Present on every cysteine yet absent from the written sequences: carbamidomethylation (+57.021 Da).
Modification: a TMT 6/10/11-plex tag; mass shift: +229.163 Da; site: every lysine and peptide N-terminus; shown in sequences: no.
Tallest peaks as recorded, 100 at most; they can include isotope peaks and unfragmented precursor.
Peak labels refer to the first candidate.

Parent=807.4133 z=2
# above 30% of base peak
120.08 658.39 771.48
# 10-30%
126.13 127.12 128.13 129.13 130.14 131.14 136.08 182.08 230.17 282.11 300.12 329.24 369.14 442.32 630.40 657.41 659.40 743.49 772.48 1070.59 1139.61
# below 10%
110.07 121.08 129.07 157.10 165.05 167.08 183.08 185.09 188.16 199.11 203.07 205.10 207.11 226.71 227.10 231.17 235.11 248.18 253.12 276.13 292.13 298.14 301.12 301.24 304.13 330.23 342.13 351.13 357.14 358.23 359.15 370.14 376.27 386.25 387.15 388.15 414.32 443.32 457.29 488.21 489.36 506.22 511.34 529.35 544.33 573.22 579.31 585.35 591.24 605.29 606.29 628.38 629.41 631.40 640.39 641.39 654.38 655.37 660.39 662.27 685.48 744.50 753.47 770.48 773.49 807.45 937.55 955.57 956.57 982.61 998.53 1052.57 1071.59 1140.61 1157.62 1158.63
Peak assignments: 182.08 is y1; 253.12 is y2; 329.24 is b1; 442.32 is b2; 529.35 is b3; 658.39 is b4; 771.48 is b5; 955.57 is b7; 1070.59 is b8; 1157.62 is b9; 235.11 is y2-H2O; 292.13 is y3-H2O; 511.34 is b3-H2O; 640.39 is b4-H2O; 753.47 is b5-H2O; 937.55 is b7-H2O; 1052.57 is b8-H2O; 1139.61 is b9-H2O; 301.24 is a1; 414.32 is a2; 630.40 is a4; 743.49 is a5; 129.07 is GA internal; 157.10 is PS-CO internal; 167.08 is PS-H2O internal; 185.09 is PS internal; 203.07 is SD internal; 205.10 is FG internal; 276.13 is FGA internal; 282.11 is PSD-H2O internal; 300.12 is PSD internal; 387.15 is PSDS internal; 591.24 is PSDSFG internal; 120.08 is Imm-F; 136.08 is Imm-Y; 230.17 is whole tag; 126.13 is reporter ion; 127.12 is reporter ion; 128.13 is reporter ion; 129.13 is reporter ion; 130.14 is reporter ion; 131.14 is reporter ion; 121.08 is Imm-F 13C; 183.08 is y1 13C; 231.17 is whole tag 13C; 301.12 is PSD internal 13C; 330.23 is b1 13C; 388.15 is PSDS internal 13C; 443.32 is b2 13C; 631.40 is a4 13C; 641.39 is b4-H2O 13C; 659.40 is b4 13C; 660.39 is b4 13C2; 744.50 is a5 13C; 772.48 is b5 13C; 773.49 is b5 13C2; 956.57 is b7 13C; 1071.59 is b8 13C; 1140.61 is b9-H2O 13C; 1158.63 is b9 13C
Putative peptide: VISELPSDSFGAY
P(correct): 0.99
Modifications: only the fixed ones
Formula: C71[13C]4H113N14[15N]O24
Calculated mass: 1612.8187 Da
Error: -4.1 ppm
Bonds covered: 10 of 12
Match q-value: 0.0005
Measured neutral mass: 1612.812 Da
Residues whose order the peaks leave open: P6-S7, F10-G11

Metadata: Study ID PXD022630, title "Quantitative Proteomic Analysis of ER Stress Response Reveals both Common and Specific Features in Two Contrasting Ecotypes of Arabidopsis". The specimen is from Arabidopsis thaliana. Sample details: material: whole seedlings. Peptides were generated by digestion with trypsin. The instrument was Q Exactive, and the fragmentation method was HCD.